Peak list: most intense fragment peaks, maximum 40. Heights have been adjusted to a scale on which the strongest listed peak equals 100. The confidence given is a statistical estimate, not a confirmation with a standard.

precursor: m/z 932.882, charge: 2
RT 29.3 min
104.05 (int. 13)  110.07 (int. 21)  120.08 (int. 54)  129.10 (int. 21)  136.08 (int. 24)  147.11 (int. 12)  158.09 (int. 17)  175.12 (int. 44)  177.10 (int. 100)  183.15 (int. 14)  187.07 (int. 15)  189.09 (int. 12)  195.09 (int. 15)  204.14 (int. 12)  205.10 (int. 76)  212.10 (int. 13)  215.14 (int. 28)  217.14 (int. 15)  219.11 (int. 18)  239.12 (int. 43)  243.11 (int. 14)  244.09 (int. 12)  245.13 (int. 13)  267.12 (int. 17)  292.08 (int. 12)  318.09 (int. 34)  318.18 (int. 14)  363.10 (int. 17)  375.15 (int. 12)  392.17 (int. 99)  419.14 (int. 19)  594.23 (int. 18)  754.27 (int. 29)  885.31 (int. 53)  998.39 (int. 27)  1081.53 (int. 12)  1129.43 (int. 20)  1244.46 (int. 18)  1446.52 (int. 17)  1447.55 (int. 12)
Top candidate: GFLTSDDMIMC(cam)SDC(cam)GR
Est. probability: 99%
Competing matches: none close
Calculated monoisotopic mass: 1863.7260 Da
Share of listed intensity explained: 74%
Bonds covered: 11 of 15
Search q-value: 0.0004
Order not shown by the fragments: G1-F2, S5-D6, S12-D13, C14-G15
What each peak is: 175.12 is y1; 392.17 is y3; 594.23 is y5; 754.27 is y6; 885.31 is y7; 998.39 is y8; 1129.43 is y9; 1244.46 is y10; 1446.52 is y12; 205.10 is b2; 318.18 is b3; 158.09 is y1-NH3; 375.15 is y3-NH3; 177.10 is a2; 189.09 is internal-TS; 215.14 is internal-LT; 217.14 is internal-MI-CO; 245.13 is internal-MI; 292.08 is internal-MC(cam); 318.09 is internal-SDD; 363.10 is internal-C(cam)SD; 419.14 is internal-TSDD; 104.05 is imm M; 120.08 is imm F

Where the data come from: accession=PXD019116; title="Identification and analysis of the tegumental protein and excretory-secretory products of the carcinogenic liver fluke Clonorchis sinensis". The study covers Rattus norvegicus and Clonorchis sinensis. Proteome characterisation of adult Clonorchis sinensis liver flukes, a carcinogenic parasite, to find excretory-secretory products, tegument proteins and outer surface proteins. Three fractions were each analysed once: 6-h culture supernatant, sequentially extracted tegument, and surface-biotinylated proteins purified by streptavidin. Enzyme used for proteolysis: trypsin. For these measurements the instrument was LTQ Orbitrap Elite.